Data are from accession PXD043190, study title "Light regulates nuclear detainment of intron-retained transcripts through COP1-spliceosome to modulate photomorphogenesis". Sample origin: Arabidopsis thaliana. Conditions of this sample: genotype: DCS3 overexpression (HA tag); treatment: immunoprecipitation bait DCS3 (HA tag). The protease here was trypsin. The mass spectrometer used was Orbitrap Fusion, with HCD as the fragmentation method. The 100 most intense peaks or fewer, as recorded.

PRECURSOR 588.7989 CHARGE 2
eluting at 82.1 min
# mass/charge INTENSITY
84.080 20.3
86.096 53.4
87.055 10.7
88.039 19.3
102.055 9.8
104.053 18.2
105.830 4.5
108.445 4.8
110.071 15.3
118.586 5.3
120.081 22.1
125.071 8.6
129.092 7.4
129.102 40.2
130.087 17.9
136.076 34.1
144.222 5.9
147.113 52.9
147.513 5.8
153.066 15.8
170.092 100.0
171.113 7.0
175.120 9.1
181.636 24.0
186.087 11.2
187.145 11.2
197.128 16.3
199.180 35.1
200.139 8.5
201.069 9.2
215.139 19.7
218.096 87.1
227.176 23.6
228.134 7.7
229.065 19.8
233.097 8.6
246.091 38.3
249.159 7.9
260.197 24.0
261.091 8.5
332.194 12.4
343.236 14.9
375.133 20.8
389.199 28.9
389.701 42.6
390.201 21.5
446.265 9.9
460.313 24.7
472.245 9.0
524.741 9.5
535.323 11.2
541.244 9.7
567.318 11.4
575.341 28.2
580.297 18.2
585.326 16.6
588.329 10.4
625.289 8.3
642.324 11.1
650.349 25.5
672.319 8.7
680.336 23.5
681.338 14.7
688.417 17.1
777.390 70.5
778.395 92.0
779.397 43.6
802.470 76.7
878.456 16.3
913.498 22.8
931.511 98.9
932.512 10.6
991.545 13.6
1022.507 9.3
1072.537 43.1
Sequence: NMENLDSLLK
Confidence in the match: near certain, 99%
Modified residues: none | Elemental formula: C49H85N13O18S | Share of listed intensity explained: 41% | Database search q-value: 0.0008 | Precursor neutral mass: 1175.583 Da
Fragment ions: Imm-K-NH3 = 84.080, Imm-L/I = 86.096, a1 = 87.055, Imm-D = 88.039, Imm-E = 102.055, Imm-M = 104.053, y1-H2O = 129.102, y1-NH3 = 130.087, y1 = 147.113, a2 = 218.096, b2-NH3 = 229.065, b2 = 246.091, y2 = 260.197, b3 = 375.133, y4 = 460.313, y5 = 575.341, y6 = 688.417, y7 = 802.470, y8-H2O = 913.498, y8 = 931.511, y8 iso1 = 932.512
Probable second peptide in the scan: LLEATGISTVPGSGFGQK (3+, m/z 587.98): b2 = 227.176, y3 = 332.194, b6 = 585.326, y7 = 680.336, y8 = 777.390